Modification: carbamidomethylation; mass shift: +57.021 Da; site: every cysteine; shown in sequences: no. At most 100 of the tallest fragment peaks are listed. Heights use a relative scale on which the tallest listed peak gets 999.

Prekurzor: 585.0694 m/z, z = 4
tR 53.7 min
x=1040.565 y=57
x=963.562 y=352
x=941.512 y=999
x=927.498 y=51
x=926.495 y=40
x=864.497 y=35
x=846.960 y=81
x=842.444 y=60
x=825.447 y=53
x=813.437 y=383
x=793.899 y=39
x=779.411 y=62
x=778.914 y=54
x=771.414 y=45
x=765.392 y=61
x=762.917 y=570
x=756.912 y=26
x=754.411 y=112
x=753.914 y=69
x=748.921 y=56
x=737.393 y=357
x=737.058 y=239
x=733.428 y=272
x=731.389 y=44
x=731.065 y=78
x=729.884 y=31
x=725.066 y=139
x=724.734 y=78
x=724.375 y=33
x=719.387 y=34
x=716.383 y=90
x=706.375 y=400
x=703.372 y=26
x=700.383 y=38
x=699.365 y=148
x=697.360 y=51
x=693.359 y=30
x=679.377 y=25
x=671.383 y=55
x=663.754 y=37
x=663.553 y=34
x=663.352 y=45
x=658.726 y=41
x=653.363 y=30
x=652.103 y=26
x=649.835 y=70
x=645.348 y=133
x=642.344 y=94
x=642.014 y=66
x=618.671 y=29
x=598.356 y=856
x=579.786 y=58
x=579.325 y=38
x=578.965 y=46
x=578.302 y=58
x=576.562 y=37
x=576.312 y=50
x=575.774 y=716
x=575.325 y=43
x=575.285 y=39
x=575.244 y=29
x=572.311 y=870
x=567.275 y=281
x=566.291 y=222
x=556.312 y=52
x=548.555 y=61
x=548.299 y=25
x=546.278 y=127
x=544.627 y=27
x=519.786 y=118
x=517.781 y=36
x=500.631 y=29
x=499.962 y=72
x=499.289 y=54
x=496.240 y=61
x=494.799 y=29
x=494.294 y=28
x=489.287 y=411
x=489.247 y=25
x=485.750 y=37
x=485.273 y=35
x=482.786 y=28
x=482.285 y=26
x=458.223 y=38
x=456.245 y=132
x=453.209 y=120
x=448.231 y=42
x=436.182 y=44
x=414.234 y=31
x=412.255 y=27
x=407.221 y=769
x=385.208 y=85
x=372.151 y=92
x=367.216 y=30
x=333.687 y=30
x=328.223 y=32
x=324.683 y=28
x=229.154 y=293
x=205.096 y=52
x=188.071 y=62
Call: KLGDAPATATKEDLLPAVSRHF (near certain, 99%)
Mods: none
Elemental formula: C104H169N29O32
Calculated monoisotopic mass: 2336.2488 Da
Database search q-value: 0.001
Source protein: Histone deacetylase complex subunit SAP30 Sin3 binding domain-containing protein (CHLRE_01g051450v5, A8HNG7)
Species: Chlamydomonas reinhardtii
Precursor neutral mass: 2336.248 Da
Stretches of unproven order: G3-D4, P6-A7, E12-D13, S19-H21
Annotated peaks:
- y7^2, 407.221
- b4, 414.234
- b5, 485.273
- y4, 546.278
- y18^3, 642.014
- y11^2, 642.344
- y5, 645.348
- b13^2, 649.835
- b7, 653.363
- y20^3, 699.365
- b14^2, 706.375
- y6, 716.383
- b21^3, 724.734
- b21^3 iso1, 725.066
- y21^3, 737.058
- y21^3 iso1, 737.393
- b15-H2O^2, 753.914
- b8, 754.411
- y13^2, 756.912
- b15^2, 762.917
- y7, 813.437
- b9, 825.447
- b17^2, 846.960
- b10, 926.495

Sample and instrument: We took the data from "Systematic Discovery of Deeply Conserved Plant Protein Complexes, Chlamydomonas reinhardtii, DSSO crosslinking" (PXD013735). The sample was obtained from Chlamydomonas reinhardtii. The sample was digested using chymotrypsin. Setup: Orbitrap Fusion Lumos, CID.